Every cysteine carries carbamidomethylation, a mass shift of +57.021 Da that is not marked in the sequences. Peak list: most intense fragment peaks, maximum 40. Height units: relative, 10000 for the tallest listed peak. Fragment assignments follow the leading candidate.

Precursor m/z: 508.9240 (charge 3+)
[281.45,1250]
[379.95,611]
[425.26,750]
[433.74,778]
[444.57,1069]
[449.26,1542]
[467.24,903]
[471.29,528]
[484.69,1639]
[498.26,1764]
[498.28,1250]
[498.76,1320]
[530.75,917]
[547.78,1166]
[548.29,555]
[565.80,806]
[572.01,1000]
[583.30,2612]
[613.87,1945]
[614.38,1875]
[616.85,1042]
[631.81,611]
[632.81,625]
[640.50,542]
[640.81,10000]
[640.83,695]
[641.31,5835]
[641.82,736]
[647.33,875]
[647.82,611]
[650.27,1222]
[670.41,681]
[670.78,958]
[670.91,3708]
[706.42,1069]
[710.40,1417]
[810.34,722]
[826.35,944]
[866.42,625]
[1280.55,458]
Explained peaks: 706.42 (y12++), 471.29 (b4), 866.42 (b7 +HEE), 433.74 (b7++), 498.26 (b8++ +E), 547.78 (b9++ +V), 583.30 (b10++ +A), 1280.55 (b11 +D), 640.81 (b11++), 631.81 (b11-H2O++)
Top candidate: LRSNHEEEVADLL
Certainty: 99%
Modified residues: none
Formula: C64H105N19O24
Intensity explained: 34%
Bonds covered: 7 of 12
Protein's organism: Homo sapiens
Neutral mass: 1523.750 Da
Residues whose order the peaks leave open: R2-N4, H5-E7

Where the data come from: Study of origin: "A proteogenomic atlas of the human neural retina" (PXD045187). Sample: Homo sapiens. Enzyme used for proteolysis: chymotrypsin. The instrument in this experiment was timsTOF Pro 2. The fragment scans are low resolution (about ±0.5 m/z).